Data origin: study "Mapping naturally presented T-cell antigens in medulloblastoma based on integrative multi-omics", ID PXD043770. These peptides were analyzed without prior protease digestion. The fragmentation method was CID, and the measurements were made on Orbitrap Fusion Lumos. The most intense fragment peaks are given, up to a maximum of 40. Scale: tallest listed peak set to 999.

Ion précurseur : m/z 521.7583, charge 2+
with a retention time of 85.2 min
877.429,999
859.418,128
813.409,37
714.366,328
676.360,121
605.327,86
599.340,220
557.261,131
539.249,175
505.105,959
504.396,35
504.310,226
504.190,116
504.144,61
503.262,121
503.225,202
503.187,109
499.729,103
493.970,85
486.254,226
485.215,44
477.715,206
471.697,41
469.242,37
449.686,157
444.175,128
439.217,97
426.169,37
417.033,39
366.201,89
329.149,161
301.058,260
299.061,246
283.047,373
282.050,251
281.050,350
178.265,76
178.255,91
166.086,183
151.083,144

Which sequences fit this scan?
#1 TPTSVLDYF | 99%

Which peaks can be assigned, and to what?
166.086 y1
329.149 y2
444.175 y3
557.261 y4
486.254 b5
599.340 b6
714.366 b7
877.429 b8
426.169 y3-H2O
539.249 y4-H2O
859.418 b8-H2O

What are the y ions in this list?
y1, y2, y3 and y4.

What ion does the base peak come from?
m/z 877.429 is identified as b8, representing the first 8 residues (TPTSVLDY), charge 1+.

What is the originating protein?
Replication factor C subunit 1 (RFC1, P35251), residues 161 to 169.

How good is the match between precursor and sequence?
Since the calculated m/z is 521.7582, the error works out to +0.2 ppm.